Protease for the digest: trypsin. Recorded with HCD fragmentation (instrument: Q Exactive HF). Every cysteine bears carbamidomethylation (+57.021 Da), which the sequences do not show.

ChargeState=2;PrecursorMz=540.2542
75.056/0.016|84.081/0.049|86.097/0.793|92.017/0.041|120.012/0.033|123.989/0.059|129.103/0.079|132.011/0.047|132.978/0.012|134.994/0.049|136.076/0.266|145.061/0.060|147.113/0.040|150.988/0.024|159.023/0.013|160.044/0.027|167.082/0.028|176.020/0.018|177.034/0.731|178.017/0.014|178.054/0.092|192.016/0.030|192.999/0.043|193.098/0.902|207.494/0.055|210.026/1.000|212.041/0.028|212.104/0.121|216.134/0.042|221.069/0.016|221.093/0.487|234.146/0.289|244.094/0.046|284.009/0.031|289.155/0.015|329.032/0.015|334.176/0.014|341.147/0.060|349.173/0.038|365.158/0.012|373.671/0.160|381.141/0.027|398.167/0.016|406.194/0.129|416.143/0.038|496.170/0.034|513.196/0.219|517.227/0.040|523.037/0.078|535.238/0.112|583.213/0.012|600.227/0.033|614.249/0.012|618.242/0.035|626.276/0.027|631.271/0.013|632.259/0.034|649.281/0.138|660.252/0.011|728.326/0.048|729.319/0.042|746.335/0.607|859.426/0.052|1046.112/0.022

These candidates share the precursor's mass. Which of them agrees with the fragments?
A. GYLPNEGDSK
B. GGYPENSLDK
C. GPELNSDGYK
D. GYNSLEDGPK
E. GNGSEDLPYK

A, GYLPNEGDSK. In terms of matched b and y ions, the counts are 11 for A, 2 for B, 1 for C, 3 for D and 1 for E.

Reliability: high, 99%
Identified fragments: a2 193.10, imm. L/I 86.10, y7 746.34, b2 221.09, y2 234.15, imm. Y 136.08, int PNEGD 513.20, y7^2+ 373.67, y6 649.28, y4 406.19, int PN 212.10, y5 535.24, y1-18 129.10, int PNE 341.15, y8 859.43, imm. K-17 84.08, y7-18 728.33, int NE 244.09, y2-18 216.13, y5-18 517.23, y1 147.11, int NEGD 416.14, y3 349.17, y6-17 632.26, int PNEGDS 600.23, int PNEG 398.17, b3 334.18, y6-18 631.27, y7-17^2+ 365.16